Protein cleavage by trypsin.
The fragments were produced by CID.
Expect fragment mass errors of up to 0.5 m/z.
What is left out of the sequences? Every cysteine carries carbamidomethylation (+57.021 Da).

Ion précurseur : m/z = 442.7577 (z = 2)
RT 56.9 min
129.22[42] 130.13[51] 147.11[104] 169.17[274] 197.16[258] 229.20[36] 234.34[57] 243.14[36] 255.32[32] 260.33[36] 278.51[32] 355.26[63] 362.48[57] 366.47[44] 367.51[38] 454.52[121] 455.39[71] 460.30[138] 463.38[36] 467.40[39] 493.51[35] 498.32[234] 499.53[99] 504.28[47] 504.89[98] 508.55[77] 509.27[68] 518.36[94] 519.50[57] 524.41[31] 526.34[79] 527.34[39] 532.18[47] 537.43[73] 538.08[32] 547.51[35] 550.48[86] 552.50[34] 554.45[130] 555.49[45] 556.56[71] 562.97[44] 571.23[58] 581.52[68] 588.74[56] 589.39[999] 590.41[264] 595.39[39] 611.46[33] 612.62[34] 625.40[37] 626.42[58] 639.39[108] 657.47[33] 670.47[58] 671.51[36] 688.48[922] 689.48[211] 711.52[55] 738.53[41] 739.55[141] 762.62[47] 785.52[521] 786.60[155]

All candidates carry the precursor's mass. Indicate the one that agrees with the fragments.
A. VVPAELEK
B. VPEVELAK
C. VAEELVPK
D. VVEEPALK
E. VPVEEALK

VPVEEALK, labeled E.

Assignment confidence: 0.99
Interpreted peaks:
- y1-H2O, 129.22
- y1-NH3, 130.13
- y1, 147.11
- a2, 169.17
- b2, 197.16
- y2, 260.33
- y4, 460.30
- a5, 526.34
- b5, 554.45
- b5 M+1, 555.49
- y5, 589.39
- y5 M+1, 590.41
- b6, 625.40
- y6-H2O, 670.47
- y6, 688.48
- y6 M+1, 689.48
- b7, 738.53
- y7, 785.52
- y7 M+1, 786.60